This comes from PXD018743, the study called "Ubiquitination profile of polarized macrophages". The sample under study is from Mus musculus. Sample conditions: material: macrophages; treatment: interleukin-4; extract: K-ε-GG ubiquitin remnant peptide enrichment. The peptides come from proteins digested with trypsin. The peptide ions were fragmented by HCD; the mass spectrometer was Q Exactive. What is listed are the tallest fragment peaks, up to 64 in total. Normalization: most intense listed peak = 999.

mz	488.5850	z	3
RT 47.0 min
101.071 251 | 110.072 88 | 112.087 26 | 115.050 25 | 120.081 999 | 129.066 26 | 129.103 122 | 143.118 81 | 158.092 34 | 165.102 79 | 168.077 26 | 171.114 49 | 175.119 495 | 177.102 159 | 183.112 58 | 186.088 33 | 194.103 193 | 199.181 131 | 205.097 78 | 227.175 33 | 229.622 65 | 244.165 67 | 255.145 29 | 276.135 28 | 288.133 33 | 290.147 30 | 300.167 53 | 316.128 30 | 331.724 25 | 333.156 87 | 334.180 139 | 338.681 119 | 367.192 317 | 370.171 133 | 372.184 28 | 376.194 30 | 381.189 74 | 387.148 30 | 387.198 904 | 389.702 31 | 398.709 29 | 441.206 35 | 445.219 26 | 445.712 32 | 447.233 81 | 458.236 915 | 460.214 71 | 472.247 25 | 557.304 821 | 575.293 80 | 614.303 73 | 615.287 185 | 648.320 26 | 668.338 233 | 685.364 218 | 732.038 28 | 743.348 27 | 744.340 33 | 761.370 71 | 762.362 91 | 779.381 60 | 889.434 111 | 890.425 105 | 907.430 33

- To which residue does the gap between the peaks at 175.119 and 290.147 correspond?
  For a gap of 115.028, the match is aspartate (D), with residue mass 115.027.

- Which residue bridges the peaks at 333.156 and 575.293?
  Observed difference: 242.137. Matching residue: lysine (K) with a diglycine remnant of ubiquitin. Residue mass: 242.138.

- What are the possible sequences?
  QGFK(gg)GFQVAPDR
P(correct): 99%

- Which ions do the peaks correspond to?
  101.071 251 a1 | 110.072 88 n/a | 112.087 26 imm. R-NH3 | 115.050 25 n/a | 120.081 999 imm. F | 129.066 26 n/a | 129.103 122 n/a | 143.118 81 VA-CO internal | 158.092 34 a2 | 165.102 79 n/a | 168.077 26 b2-H2O | 171.114 49 VA internal | 175.119 495 y1 | 177.102 159 GF-CO internal | 183.112 58 n/a | 186.088 33 b2 | 194.103 193 y3²⁺ | 199.181 131 n/a | 205.097 78 GF internal | 227.175 33 n/a | 229.622 65 y4²⁺ | 244.165 67 n/a | 255.145 29 n/a | 276.135 28 FQ internal | 288.133 33 n/a | 290.147 30 y2 | 300.167 53 K(gg)G internal | 316.128 30 b3-NH3 | 331.724 25 n/a | 333.156 87 b3 | 334.180 139 y6-H2O²⁺ | 338.681 119 n/a | 367.192 317 n/a | 370.171 133 y3-NH3 | 372.184 28 n/a | 376.194 30 n/a | 381.189 74 b6-H2O²⁺ | 387.148 30 n/a | 387.198 904 y3 | 389.702 31 n/a | 398.709 29 n/a | 441.206 35 y4-NH3 | 445.219 26 b7-H2O²⁺ | 445.712 32 b7-NH3²⁺ | 447.233 81 GFK(gg) internal | 458.236 915 y4 | 460.214 71 n/a | 472.247 25 n/a | 557.304 821 y5 | 575.293 80 b4 | 614.303 73 b5-H2O | 615.287 185 b5-NH3 | 648.320 26 n/a | 668.338 233 y11²⁺ | 685.364 218 y6 | 732.038 28 n/a | 743.348 27 n/a | 744.340 33 n/a | 761.370 71 b6-H2O | 762.362 91 b6-NH3 | 779.381 60 b6 | 889.434 111 b7-H2O | 890.425 105 n/a | 907.430 33 n/a

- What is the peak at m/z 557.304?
  Peak m/z 557.304 -> y5: the last 5 residues (VAPDR), charge 1+.

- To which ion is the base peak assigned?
  m/z 120.081 corresponds to imm. F, i.e. the immonium ion of phenylalanine.

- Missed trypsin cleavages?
  No.

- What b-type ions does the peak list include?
  b2, b3, b4 and b6.